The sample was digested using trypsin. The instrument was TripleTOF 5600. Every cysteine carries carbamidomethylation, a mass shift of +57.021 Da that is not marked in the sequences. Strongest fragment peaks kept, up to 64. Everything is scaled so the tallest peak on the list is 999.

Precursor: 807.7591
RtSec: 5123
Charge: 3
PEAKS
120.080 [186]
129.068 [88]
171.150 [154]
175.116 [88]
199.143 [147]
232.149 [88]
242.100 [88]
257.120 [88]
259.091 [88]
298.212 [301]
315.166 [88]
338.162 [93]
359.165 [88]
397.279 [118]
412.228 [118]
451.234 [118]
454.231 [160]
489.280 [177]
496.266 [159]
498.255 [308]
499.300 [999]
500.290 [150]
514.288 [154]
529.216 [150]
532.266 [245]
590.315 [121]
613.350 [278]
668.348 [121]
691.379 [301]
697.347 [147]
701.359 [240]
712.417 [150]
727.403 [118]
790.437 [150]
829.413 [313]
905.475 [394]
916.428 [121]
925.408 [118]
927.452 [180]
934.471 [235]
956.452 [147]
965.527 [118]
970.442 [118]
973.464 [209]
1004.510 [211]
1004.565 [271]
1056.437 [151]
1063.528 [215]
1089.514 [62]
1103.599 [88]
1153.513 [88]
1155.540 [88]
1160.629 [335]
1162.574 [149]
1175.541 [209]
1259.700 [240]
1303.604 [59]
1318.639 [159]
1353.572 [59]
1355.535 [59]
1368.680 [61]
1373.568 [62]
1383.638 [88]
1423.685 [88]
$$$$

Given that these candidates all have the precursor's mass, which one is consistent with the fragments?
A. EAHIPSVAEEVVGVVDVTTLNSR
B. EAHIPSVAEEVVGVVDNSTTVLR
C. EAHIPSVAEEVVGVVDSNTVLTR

Answer: A (EAHIPSVAEEVVGVVDVTTLNSR). b and y ion matches: 14 for A, 11 for B and 11 for C.

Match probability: 99%
Fragment matches:
y1	175.116
y4	489.280
y5	590.315
y6	691.379
y7	790.437
y8	905.475
y10	1103.599
y11	1160.629
y12	1259.700
b4	451.234
b9	934.471
b10 2+	532.266
b11	1162.574
b13	1318.639
y3-NH3	359.165
internal-LNS	315.166